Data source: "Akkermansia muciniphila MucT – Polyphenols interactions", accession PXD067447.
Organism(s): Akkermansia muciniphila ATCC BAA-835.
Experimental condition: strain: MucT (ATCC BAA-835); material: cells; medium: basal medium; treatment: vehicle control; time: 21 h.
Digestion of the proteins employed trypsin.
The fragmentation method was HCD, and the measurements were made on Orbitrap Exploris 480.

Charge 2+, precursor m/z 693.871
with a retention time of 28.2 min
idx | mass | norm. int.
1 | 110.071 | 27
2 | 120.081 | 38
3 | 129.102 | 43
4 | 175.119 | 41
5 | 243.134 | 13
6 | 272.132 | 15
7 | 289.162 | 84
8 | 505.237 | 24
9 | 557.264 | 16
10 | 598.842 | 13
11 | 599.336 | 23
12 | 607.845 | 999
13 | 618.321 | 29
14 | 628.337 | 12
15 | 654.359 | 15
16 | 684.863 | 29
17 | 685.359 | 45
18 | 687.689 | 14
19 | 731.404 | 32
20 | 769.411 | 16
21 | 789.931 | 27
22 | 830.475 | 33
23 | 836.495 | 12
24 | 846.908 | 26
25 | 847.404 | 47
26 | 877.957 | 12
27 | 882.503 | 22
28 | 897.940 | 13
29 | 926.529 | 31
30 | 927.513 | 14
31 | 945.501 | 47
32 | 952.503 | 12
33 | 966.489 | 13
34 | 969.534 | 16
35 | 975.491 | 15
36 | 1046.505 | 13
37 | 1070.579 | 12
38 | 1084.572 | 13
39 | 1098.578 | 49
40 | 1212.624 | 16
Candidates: {"GDLRDVLLSENR": "high"}
Formula: C57H99N19O21
Monoisotopic mass: 1385.7263 Da
Explained intensity: 80%
Backbone bonds with an ion: 9 of 11
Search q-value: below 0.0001
Source protein: Pyruvate flavodoxin/ferredoxin oxidoreductase domain protein (Amuc_0799, B2UQ98)
Position in protein: 1138-1149
Organism: Akkermansia muciniphila
Order not fixed by the main ion series: G1-D2, L3-R4
Fragment ions:
- 175.12: y1
- 289.16: y2
- 505.24: y4
- 618.32: y5
- 731.40: y6
- 830.48: y7
- 945.50: y8
- 607.85: y10(2+)
- 557.26: b5
- 882.50: b8
- 969.53: b9
- 1098.58: b10
- 1212.62: b11
- 272.13: y2-NH3
- 1084.57: y9-NH3
- 598.84: y10-H2O(2+)
- 599.34: y10-NH3(2+)
- 952.50: b9-NH3
- 1070.58: a10
- 684.86: prec-H2O(2+)
- 685.36: prec-NH3(2+)